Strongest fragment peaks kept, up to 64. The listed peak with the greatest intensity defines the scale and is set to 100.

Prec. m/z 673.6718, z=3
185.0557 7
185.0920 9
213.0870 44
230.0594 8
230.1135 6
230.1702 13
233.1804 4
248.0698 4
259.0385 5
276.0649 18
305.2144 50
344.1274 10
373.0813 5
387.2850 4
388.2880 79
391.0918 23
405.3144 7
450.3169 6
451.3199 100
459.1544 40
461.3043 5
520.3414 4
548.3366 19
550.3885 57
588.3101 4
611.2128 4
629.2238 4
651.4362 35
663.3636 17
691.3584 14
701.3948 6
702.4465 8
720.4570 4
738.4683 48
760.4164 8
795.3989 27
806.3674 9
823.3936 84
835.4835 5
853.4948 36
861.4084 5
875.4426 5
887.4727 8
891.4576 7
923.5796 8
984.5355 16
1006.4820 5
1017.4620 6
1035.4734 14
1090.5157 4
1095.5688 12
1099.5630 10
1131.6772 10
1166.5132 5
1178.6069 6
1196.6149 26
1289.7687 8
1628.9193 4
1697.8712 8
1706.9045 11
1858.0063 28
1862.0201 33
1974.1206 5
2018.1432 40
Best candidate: C[Carbamidomethyl]DDK[TMTpro]PDMDSTVK[TMTpro]
Confidence in the match: secure
Lower-ranked matches: none close
Mods: carbamidomethylation on C1, a TMTpro tag on K4 and a TMTpro tag on K12; Elemental formula: C71[13C]14H141N17[15N]4O30S2; Precursor error: -0.5 ppm; Explained intensity: 66%; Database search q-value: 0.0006; Observed mass: 2017.994 Da
Labelled peaks:
int(PD-CO) 185.0920
int(PD) 213.0870
a2 248.0698
b2 276.0649
whole tag 305.2144
int(PDM) 344.1274
b3-H2O 373.0813
b3 391.0918
y1 451.3199
int(PDMD) 459.1544
int(DK[TMTpro]-CO) 520.3414
int(DK[TMTpro]) 548.3366
y2 550.3885
y3 651.4362
int(DDK[TMTpro]) 663.3636
y4-H2O 720.4570
y4 738.4683
int(DDK[TMTpro]P) 760.4164
a4 795.3989
b4-NH3 806.3674
b4 823.3936
y5-H2O 835.4835
y5 853.4948
y6 984.5355
b6-H2O 1017.4620
b6 1035.4734
y7 1099.5630
b7 1166.5132
y8-H2O 1178.6069
y8 1196.6149
y9 1628.9193

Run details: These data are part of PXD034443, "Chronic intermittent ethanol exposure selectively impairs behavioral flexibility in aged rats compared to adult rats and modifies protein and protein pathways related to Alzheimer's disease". The sample comes from Rattus norvegicus. Experimental condition: material: hippocampus; time: young adult (8 weeks old at start); tmt mix: ethanol gavage and water gavage rats; fraction: 12. Protease for the digest: trypsin. Which instrument? Q Exactive HF.